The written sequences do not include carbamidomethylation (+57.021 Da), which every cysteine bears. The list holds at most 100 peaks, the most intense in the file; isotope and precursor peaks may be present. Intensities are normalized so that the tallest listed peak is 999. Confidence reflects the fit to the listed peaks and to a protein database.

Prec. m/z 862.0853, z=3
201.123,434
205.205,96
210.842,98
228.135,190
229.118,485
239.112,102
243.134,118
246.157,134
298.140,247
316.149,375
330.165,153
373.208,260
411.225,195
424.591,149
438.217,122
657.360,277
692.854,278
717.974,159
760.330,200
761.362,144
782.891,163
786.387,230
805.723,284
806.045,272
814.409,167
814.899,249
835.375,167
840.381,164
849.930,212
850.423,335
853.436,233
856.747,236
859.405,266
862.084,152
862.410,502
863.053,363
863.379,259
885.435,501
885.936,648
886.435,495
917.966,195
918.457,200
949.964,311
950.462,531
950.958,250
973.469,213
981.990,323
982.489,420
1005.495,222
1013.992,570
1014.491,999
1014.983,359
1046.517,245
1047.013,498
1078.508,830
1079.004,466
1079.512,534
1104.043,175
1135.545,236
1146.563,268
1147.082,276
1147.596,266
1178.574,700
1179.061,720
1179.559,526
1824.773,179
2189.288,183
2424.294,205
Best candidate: VESLEQEAANERQQLVETHM[+15.9949]AR
ID confidence: 99%
Mods: oxidation on M20
Chemical formula: C105H174N34O40S
Calculated mass: 2583.2347 Da
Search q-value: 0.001
Order taken from the database: V1-E2, N10-E11, R12-L15, E17-M20, A21-R22
Peak annotations: 246.157 y2; 760.330 y6; 859.405 y7; 692.854 y11²⁺; 814.409 y13²⁺; 849.930 y14²⁺; 885.435 y15²⁺; 949.964 y16²⁺; 1013.992 y17²⁺; 1078.508 y18²⁺; 1178.574 y20²⁺; 229.118 b2; 316.149 b3; 853.436 y15-CH4SO²⁺; 917.966 y16-CH4SO²⁺; 981.990 y17-CH4SO²⁺; 1005.495 y17-NH3²⁺; 1046.517 y18-CH4SO²⁺; 1146.563 y20-CH4SO²⁺; 298.140 b3-H2O; 411.225 b4-H2O; 201.123 a2; 862.084 precursor³⁺; 330.165 internal ESL; 885.936 y15²⁺ iso1; 886.435 y15²⁺ iso2; 950.462 y16²⁺ iso1; 950.958 y16²⁺ iso2; 982.489 y17-CH4SO²⁺ iso1; 1014.491 y17²⁺ iso1; 1047.013 y18-CH4SO²⁺ iso1; 1079.004 y18²⁺ iso1; 1079.512 y18²⁺ iso2

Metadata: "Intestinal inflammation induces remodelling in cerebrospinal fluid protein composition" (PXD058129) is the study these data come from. The sample analysed here came from Mus musculus. Conditions of this sample: material: cerebrospinal fluid; extract: ENRICH-iST bead enrichment. Protease for the digest: trypsin. The data come from Q Exactive.